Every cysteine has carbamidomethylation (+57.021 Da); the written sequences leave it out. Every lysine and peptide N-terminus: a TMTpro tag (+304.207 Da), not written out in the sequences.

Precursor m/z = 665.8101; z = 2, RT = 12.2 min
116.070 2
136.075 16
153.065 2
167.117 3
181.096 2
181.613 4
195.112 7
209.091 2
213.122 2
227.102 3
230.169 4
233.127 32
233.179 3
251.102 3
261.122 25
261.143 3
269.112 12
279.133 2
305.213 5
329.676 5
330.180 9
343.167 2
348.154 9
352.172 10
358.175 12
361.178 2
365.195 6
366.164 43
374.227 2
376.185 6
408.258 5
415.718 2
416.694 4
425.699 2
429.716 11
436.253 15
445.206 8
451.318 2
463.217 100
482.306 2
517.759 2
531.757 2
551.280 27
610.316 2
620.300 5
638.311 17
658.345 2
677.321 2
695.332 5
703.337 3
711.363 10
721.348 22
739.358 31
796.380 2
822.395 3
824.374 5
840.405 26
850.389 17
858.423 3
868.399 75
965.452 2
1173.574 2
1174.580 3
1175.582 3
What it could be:
1) MDSTEPPYS: 99%
PTMs: only the fixed ones | Theoretical neutral mass: 1329.6083 Da | Mass error: -2.0 ppm | Bond coverage: 7 of 8 | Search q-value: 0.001 | Termini: one end was not made by the enzyme | Residues the ladder does not order: Y8-S9
Fragment matches: 136.075 (imm. Y), 167.117 (int. PP-28), 195.112 (int. PP), 209.091 (int. EP-18), 227.102 (int. EP), 233.127 (int. PY-28), 251.102 (y2-18), 261.122 (int. PY), 269.112 (y2), 305.213 (tag ion), 348.154 (y3-18), 358.175 (int. PPY), 366.164 (y3), 408.258 (a1), 436.253 (b1), 445.206 (y4-18), 463.217 (y4), 551.280 (b2), 610.316 (a3), 620.300 (b3-18), 638.311 (b3), 711.363 (a4), 721.348 (b4-18), 739.358 (b4), 840.405 (a5), 850.389 (b5-18), 868.399 (b5), 965.452 (b6)

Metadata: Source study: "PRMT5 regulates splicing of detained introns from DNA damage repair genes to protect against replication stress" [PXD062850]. Organism of origin: Homo sapiens. Sample conditions: material: Merkel cell carcinoma cells. Peptides were produced with trypsin as the protease. The mass spectrometer used was Orbitrap Eclipse, with HCD as the fragmentation method.